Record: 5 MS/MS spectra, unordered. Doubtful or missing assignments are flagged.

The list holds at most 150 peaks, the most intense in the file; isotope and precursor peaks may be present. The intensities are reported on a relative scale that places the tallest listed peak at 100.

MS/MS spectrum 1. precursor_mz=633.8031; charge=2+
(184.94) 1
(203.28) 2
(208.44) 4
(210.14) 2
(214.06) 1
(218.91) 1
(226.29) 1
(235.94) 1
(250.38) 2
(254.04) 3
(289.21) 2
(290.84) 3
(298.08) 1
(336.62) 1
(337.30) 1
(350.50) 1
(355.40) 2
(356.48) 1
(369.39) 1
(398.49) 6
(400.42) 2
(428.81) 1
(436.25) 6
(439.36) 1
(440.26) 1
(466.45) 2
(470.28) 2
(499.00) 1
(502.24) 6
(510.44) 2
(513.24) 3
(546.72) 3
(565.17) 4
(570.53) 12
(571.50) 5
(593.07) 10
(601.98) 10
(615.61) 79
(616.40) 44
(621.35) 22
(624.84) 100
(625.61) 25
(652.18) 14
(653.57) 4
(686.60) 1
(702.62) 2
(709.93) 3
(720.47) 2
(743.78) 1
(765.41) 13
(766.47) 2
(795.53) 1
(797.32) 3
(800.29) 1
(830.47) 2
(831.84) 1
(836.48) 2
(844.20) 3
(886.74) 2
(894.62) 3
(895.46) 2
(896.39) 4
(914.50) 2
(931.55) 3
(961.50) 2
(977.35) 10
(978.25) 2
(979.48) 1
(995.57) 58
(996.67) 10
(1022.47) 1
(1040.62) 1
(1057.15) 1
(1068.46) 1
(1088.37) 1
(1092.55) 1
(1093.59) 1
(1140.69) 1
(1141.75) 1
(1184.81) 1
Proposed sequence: [+42.0106]-TKTEISEM[+15.9949]NR
Probability correct: 0.85
Peak identities: y(3) at 436.25, y(4) at 565.17, y(5) at 652.18, y(6) at 765.41, y(7) at 894.62, y(8) at 995.57, b(4) at 502.24, b(5) at 615.61, y(8)-H2O at 977.35, b(2)-H2O at 254.04, b(3)-H2O at 355.40, parent-H2O++ at 624.84, y(6) 13C at 766.47, y(8)-H2O 13C at 978.25, y(8) 13C at 996.67

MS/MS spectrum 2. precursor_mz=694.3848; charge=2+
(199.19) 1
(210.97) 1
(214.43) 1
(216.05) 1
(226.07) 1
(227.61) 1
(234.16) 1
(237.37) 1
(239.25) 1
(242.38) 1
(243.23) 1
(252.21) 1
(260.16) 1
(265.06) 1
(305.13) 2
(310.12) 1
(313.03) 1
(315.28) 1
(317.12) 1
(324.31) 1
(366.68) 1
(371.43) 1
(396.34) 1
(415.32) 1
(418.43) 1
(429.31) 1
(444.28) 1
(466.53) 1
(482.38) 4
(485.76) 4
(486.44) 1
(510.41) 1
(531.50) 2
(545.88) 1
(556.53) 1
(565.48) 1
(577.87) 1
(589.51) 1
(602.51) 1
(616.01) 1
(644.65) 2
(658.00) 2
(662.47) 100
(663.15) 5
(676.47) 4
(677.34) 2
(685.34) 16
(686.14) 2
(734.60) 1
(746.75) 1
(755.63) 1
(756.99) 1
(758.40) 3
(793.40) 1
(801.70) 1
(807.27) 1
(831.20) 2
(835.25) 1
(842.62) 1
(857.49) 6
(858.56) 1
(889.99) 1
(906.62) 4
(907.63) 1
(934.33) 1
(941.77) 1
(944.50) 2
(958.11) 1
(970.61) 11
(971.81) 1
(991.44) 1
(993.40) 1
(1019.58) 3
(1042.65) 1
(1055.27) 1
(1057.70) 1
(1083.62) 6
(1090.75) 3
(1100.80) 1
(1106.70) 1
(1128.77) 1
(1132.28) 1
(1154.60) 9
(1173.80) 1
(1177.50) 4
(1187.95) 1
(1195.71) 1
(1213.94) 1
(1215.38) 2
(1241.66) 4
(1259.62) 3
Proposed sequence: [+26.0157]-VRAEM[+15.9949]EVLLASK
Probability correct: 0.60
Peak identities: y(5) at 531.50, y(8) at 906.62, b(4) at 482.38, b(6) at 758.40, b(7) at 857.49, b(8) at 970.61, b(8)++ at 485.76, b(9) at 1083.62, b(10) at 1154.60, b(11) at 1241.66, parent-H2O++ at 685.34, b(7) 13C at 858.56, y(8) 13C at 907.63

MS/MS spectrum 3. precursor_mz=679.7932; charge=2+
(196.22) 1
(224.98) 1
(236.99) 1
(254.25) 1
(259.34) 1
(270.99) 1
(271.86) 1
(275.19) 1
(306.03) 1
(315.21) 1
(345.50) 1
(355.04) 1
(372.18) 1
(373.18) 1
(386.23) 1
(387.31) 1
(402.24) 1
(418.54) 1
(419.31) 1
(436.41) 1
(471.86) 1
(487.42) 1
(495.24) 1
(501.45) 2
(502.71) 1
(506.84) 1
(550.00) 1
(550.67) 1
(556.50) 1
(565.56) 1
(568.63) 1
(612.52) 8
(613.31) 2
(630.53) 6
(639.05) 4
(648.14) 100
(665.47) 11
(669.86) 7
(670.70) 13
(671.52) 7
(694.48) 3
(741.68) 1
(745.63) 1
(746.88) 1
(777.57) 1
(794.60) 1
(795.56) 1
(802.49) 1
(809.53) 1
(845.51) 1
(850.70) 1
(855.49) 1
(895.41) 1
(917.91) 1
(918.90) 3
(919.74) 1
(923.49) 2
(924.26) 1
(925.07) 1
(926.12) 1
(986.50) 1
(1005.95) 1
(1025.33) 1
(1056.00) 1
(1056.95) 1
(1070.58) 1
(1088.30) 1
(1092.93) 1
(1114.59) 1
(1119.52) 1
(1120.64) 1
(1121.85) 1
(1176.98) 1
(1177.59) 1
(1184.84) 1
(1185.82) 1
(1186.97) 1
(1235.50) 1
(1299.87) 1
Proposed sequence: [+26.0157]-RGYFDEEM[+15.9949]NR
Probability correct: 0.30
Peak identities: y(5) at 694.48, b(5) at 665.47, b(7) at 923.49, parent-H2O++ at 670.70

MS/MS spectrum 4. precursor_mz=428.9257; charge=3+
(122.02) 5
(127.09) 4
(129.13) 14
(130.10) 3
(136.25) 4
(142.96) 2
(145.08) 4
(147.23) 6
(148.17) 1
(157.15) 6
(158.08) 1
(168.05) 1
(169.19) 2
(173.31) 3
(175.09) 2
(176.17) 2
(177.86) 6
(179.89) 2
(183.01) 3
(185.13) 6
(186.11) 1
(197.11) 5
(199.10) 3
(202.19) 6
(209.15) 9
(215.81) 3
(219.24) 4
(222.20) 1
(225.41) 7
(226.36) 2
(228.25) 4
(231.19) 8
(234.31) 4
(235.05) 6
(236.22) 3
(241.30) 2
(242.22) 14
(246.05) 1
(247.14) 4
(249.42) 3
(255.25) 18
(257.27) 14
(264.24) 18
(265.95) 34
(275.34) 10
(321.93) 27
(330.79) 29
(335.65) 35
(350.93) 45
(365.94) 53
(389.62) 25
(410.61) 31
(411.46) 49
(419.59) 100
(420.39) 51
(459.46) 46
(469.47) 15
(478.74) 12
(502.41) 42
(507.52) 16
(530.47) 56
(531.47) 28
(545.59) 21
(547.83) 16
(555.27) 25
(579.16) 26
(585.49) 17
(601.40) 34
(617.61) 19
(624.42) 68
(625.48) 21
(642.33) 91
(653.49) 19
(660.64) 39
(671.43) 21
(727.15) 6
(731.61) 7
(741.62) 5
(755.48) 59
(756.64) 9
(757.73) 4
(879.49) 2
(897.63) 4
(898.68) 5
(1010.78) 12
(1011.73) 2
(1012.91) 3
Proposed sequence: [+26.0157]-ERSGVSLAALKK
Probability correct: 0.65
Peak identities: y(1) at 147.23, y(2) at 275.34, y(4) at 459.46, y(5) at 530.47, y(5)++ at 265.95, y(7)++ at 365.94, b(5) at 555.27, b(6) at 642.33, b(6)++ at 321.93, b(7) at 755.48, b(9) at 897.63, b(10) at 1010.78, y(1)-H2O at 129.13, y(2)-H2O at 257.27, b(7) 13C at 756.64, b(10) 13C at 1011.73

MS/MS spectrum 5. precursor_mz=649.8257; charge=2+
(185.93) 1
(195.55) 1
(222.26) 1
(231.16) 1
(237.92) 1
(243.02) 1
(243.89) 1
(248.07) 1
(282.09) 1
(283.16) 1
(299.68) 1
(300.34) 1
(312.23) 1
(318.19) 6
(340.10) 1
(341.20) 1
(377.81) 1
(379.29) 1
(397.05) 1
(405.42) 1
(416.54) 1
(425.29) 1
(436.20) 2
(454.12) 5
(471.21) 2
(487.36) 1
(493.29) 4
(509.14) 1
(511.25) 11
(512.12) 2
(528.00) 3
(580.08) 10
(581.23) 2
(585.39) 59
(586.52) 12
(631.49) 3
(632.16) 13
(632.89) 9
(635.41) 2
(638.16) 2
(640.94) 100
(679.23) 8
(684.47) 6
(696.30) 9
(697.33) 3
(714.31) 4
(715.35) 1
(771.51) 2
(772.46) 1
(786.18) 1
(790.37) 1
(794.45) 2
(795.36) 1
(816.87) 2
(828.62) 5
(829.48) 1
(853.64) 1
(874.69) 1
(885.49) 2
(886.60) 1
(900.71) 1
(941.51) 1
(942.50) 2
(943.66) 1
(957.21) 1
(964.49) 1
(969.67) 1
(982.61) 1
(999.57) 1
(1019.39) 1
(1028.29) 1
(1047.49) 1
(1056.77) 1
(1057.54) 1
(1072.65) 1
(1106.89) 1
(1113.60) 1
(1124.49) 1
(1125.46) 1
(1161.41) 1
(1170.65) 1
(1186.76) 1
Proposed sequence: QGGGGGGGSVPGIE[+14.0157]R
Probability correct: 0.90
Peak identities: y(2) at 318.19, y(5) at 585.39, y(6) at 684.47, y(8) at 828.62, y(10) at 942.50, b(10) at 714.31, b(7)-NH3 at 454.12, b(8)-NH3 at 511.25, b(10)-H2O at 696.30, parent-H2O++ at 640.94, b(8)-NH3 13C at 512.12, y(5) 13C at 586.52, b(10) 13C at 715.35, y(8) 13C at 829.48, y(10) 13C at 943.66

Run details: The sample analysed here came from Homo sapiens. The protein sample was treated with trypsin for digestion. Fragment m/z values are accurate only to about 0.5.